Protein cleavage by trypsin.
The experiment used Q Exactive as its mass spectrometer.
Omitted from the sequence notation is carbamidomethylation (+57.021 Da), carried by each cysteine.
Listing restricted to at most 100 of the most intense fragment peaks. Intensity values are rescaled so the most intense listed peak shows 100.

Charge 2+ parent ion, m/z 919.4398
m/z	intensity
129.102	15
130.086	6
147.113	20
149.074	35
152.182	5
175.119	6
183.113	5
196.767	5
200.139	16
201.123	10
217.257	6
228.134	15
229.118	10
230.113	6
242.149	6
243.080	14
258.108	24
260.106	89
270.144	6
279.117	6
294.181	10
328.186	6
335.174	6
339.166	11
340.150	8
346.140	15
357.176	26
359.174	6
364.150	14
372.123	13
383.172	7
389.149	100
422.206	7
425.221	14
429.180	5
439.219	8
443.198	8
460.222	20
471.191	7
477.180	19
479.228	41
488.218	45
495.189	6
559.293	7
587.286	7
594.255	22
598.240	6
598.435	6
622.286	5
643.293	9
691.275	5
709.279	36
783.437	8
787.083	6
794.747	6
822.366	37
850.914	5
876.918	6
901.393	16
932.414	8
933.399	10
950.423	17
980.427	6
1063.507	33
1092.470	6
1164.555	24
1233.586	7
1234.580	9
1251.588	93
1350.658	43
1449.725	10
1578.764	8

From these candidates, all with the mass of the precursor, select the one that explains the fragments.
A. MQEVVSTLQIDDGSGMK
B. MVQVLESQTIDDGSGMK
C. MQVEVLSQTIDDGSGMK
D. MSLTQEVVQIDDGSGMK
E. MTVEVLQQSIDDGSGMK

A

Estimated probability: 99%
Explained peaks: y1-H2O 129.102; y1-NH3 130.086; y1 147.113; EV-CO internal 201.123; EV internal 229.118; QE-CO internal 230.113; LQ internal 242.149; b2-NH3 243.080; QE internal 258.108; b2 260.106; EVV internal 328.186; y3 335.174; QEV-H2O internal 339.166; QEV internal 357.176; b3-NH3 372.123; b3 389.149; y4 422.206; a4 460.222; b4-NH3 471.191; y5 479.228; b4 488.218; a5 559.293; b5 587.286; y6 594.255; y7-H2O 691.275; y7 709.279; y8 822.366; y9-H2O 932.414; y9-NH3 933.399; y9 950.423; y10 1063.507; y11 1164.555; y12-H2O 1233.586; y12-H2O iso1 1234.580; y12 1251.588; y13 1350.658; y14 1449.725; y15 1578.764